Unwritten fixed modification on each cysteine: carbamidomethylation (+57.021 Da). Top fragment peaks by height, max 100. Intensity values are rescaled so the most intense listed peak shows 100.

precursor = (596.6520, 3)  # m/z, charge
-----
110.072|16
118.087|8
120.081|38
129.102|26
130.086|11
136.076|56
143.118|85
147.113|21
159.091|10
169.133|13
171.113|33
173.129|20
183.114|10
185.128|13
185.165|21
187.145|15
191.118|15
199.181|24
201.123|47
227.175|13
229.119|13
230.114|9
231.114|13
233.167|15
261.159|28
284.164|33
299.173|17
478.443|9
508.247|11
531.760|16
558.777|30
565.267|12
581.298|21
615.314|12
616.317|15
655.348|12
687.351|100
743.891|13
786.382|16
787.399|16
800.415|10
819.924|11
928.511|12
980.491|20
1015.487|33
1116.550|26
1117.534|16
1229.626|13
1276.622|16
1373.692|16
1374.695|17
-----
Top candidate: GLQFLLTTQMEELHK [99%]
Monoisotopic mass: 1786.9288 Da; Precursor error: +3.0 ppm; Explained intensity: 40%; Bond coverage: 8 of 14; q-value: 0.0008; Protein: E3 ubiquitin-protein ligase SHPRH (Shprh, Q7TPQ3); Residues: 1179-1193; Protein's organism: Mus musculus; Observed mass: 1786.934 Da
Peak assignments: 110.072 (imm H) | 120.081 (imm F) | 129.102 (y1-H2O+) | 130.086 (y1-NH3+) | 143.118 (a2+) | 147.113 (y1+) | 171.113 (b2+) | 299.173 (b3+) | 508.247 (y8++) | 558.777 (y9++) | 615.314 (y10++) | 655.348 (y5+) | 786.382 (y6+) | 800.415 (y13-H2O++) | 1015.487 (y8+) | 1116.550 (y9+) | 1229.626 (y10+) | 1373.692 (b12-H2O+) | 1374.695 (b12-H2O+ isotope)

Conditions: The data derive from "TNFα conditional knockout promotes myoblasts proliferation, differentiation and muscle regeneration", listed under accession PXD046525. The sample was obtained from Mus musculus. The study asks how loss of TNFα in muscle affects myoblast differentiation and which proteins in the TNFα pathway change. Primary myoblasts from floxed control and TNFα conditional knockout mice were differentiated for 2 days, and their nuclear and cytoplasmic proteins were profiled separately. Recorded for this sample: material: primary myoblasts; genotype: floxed control (Tnf flox); time: 2 days differentiation; extract: nuclear protein fraction. Enzyme: trypsin. The fragmentation method was HCD, and the measurements were made on Orbitrap Exploris 480.